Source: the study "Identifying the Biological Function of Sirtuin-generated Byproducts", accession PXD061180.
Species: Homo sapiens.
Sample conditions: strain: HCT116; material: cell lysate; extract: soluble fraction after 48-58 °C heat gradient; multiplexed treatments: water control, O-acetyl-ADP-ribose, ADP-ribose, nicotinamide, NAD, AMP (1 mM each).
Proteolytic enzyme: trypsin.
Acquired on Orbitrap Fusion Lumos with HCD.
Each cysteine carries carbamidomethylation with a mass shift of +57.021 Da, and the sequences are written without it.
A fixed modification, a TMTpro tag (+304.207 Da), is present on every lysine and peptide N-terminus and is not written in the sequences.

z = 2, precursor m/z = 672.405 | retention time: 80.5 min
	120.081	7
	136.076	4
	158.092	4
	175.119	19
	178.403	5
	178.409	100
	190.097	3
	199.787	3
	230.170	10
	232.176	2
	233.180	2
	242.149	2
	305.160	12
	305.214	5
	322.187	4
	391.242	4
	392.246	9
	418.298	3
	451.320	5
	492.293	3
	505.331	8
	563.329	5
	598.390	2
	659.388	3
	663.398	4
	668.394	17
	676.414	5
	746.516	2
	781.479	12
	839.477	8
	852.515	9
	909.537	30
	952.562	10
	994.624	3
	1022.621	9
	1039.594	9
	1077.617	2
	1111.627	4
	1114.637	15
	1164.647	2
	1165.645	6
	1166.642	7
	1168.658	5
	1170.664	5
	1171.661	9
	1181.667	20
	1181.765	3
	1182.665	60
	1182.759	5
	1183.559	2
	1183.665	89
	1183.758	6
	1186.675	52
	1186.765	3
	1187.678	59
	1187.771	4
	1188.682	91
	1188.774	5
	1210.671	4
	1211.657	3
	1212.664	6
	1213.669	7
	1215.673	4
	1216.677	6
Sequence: SLYLAGIFR (99%)
Elemental formula: C58[13C]7H103N13[15N]2O15
Share of listed intensity explained: 23%
Bond coverage: 8 of 8
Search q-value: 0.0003
Organism: Homo sapiens
Residues whose order the peaks leave open: none
Peaks accounted for: 175.119 y1, 322.187 y2, 492.293 y4, 563.329 y5, 676.414 y6, 839.477 y7, 952.562 y8, 392.246 b1, 505.331 b2, 668.394 b3, 781.479 b4, 852.515 b5, 909.537 b6, 1022.621 b7, 158.092 y1-NH3, 305.160 y2-NH3, 659.388 y6-NH3, 994.624 a7, 663.398 precursor-H2O 2+, 242.149 internal LAG, 120.081 immonium F, 136.076 immonium Y, 305.214 cleaved tag